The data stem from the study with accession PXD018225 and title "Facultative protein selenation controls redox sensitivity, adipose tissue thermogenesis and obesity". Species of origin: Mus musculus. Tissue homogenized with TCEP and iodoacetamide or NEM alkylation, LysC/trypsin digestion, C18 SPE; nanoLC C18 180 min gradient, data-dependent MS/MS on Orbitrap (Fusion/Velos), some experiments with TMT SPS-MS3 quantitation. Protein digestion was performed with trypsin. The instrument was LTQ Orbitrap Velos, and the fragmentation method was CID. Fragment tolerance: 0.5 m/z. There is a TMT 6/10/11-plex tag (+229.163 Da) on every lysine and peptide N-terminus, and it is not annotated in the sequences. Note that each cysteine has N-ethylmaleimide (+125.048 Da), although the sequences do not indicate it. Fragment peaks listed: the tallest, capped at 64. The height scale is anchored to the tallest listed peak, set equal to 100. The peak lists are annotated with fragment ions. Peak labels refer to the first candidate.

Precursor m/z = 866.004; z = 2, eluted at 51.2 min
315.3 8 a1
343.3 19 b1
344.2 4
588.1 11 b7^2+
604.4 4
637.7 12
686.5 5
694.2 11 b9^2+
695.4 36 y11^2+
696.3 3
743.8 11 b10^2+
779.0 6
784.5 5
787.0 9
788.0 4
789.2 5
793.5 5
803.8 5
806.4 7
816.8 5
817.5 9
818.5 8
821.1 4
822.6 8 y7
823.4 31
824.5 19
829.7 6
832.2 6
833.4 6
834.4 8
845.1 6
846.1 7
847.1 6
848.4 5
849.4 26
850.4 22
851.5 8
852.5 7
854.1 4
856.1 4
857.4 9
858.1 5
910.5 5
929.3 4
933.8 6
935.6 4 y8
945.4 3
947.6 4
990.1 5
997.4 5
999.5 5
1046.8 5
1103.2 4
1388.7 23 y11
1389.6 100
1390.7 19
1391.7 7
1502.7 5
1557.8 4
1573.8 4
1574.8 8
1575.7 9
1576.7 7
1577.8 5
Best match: LPCQLHQVIVAR, near certain
PTMs: only the fixed ones
Formula: C75[13C]4H132N21[15N]O19S
Calculated monoisotopic mass: 1729.9864 Da
Intensity explained: 21%
Protein: Calpain-2 catalytic subunit (Capn2, O08529)
Observed mass: 1729.993 Da